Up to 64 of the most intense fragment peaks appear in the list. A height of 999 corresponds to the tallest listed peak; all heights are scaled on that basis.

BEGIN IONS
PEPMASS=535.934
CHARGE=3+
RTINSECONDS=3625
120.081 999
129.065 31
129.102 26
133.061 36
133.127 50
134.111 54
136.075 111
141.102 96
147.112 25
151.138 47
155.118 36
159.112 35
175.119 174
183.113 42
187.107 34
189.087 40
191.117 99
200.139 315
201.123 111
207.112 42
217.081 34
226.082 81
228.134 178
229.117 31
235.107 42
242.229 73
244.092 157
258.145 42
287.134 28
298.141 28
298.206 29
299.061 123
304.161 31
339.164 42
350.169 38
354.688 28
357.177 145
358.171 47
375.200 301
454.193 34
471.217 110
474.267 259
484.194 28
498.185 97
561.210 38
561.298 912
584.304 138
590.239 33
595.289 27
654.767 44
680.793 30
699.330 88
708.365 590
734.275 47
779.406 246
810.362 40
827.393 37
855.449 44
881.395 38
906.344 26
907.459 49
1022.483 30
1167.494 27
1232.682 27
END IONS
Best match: NLENLDQAFSVAER - near certain, 99%
Mods: none
Molecular formula: C68H108N20O25
Theoretical neutral mass: 1604.7794 Da
Matched intensity: 79%
Taxon: Homo sapiens
Measured neutral mass: 1604.780 Da
Residues whose order the peaks leave open: N1-L2
Assigned peaks:
175.12  y1+
304.16  y2+
375.20  y3+
474.27  y4+
561.30  y5+
708.37  y6+
354.69  y6++
779.41  y7+
907.46  y8+
1022.48  y9+
228.13  b2+
357.18  b3+
471.22  b4+
584.30  b5+
699.33  b6+
827.39  b7+
287.13  y2-NH3+
358.17  y3-NH3+
339.16  b3-H2O+
454.19  b4-NH3+
810.36  b7-NH3+
881.40  b8-NH3+
200.14  a2+
159.11  int SV-CO
187.11  int SV
201.12  int LD-CO
207.11  int FS-CO
226.08  int EN-H2O
229.12  int LD
235.11  int FS
244.09  int EN
258.15  int SVA
120.08  imm(F)

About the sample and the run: The sample analysed here came from Homo sapiens. The sample: strain: HCA2-hTert; material: primary fibroblasts; genotype: wild type; treatment: heavy SILAC labeling (13C6 Arg, 13C6 Lys); time: 4 days of labeling; medium: SILAC MEM with 15% dialyzed FBS; setting: confluent quiescent culture; fraction: 3. Dissociation method: HCD.